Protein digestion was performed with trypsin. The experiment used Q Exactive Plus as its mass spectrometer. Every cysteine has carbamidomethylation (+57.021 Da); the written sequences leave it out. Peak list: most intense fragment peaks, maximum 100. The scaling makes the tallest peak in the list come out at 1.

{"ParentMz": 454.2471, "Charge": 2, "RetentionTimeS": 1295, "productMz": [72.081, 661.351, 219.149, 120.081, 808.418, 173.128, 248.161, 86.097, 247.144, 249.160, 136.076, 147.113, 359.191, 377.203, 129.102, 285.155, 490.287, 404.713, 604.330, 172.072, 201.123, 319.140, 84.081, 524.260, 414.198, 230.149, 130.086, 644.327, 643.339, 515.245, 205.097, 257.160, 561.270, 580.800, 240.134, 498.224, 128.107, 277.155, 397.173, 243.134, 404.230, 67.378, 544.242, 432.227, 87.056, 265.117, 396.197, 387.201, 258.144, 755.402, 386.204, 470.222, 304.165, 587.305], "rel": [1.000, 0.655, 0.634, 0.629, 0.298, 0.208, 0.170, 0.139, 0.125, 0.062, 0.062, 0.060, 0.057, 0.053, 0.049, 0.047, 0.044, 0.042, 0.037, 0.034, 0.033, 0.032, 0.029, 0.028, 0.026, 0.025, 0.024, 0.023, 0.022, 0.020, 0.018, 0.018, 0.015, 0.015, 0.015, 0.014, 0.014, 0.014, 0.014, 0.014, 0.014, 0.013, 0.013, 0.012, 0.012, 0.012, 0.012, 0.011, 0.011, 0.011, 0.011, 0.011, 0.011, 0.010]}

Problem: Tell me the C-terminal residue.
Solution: K (lysine).

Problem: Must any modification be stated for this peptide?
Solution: The answer is no.

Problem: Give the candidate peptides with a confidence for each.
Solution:
#1 VFGNLETK	0.99

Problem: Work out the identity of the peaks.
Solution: immonium V at 72.08 | y6 at 661.35 | a2 at 219.15 | immonium F at 120.08 | y7 at 808.42 | y2 at 248.16 | immonium L/I at 86.10 | b2 at 247.14 | y1 at 147.11 | y3-H2O at 359.19 | y3 at 377.20 | y1-H2O at 129.10 | internal-GNL at 285.16 | y4 at 490.29 | y7 2+ at 404.71 | y5 at 604.33 | internal-GN at 172.07 | internal-FGN at 319.14 | immonium K-NH3 at 84.08 | internal-GNLE at 414.20 | y2-H2O at 230.15 | y1-NH3 at 130.09 | y6-NH3 at 644.33 | y6-H2O at 643.34 | internal-FG at 205.10 | internal-LE at 243.13 | internal-FGNL at 432.23 | immonium N at 87.06 | y7-NH3 2+ at 396.20 | b3 at 304.17 | y5-NH3 at 587.31

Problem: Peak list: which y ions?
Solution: y1, y2, y3, y4, y5, y6 and y7.